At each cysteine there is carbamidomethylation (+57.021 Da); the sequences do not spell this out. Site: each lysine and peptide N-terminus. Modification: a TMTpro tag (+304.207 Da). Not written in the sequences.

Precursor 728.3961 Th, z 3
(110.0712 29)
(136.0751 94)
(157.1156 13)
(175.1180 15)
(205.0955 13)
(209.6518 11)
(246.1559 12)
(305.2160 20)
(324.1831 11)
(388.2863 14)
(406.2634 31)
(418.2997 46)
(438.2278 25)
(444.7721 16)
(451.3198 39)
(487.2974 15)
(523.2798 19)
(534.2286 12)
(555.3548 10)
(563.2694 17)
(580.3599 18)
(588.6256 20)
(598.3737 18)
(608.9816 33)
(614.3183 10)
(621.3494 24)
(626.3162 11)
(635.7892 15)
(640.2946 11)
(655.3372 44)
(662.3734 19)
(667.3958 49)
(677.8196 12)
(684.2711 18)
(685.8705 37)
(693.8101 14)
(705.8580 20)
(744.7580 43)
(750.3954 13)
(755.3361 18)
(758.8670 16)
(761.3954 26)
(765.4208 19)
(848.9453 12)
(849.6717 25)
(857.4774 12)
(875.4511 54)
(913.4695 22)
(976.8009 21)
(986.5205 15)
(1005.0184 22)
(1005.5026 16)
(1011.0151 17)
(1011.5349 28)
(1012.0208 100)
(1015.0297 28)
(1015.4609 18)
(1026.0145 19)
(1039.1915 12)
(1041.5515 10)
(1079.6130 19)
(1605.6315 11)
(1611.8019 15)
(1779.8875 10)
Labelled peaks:
110.0712  H immonium
175.1180  y1
246.1559  y2
305.2160  tag ion
418.2997  b1
487.2974  y4
555.3548  b2
621.3494  y10^2+
655.3372  b8-NH3^2+
685.8705  y11^2+
750.3954  y12^2+
848.9453  b11^2+
857.4774  y7
986.5205  y8
1005.0184  b14^2+
1041.5515  b6
1611.8019  y13-NH3
Match: IHEEEVRELQEQLAR, probability 0.99
Mods: only the fixed ones
Formula: C87[13C]7H156N26[15N]2O31
Theoretical neutral mass: 2182.1667 Da
Precursor error: -0.1 ppm
Bond coverage: 11 of 14
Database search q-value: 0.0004
Organism: Homo sapiens
Measured neutral mass: 2182.166 Da

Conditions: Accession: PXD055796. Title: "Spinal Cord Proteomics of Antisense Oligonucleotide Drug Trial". This one is from Homo sapiens. Peptides were produced with trypsin as the protease. These are HCD spectra acquired on Orbitrap Astral.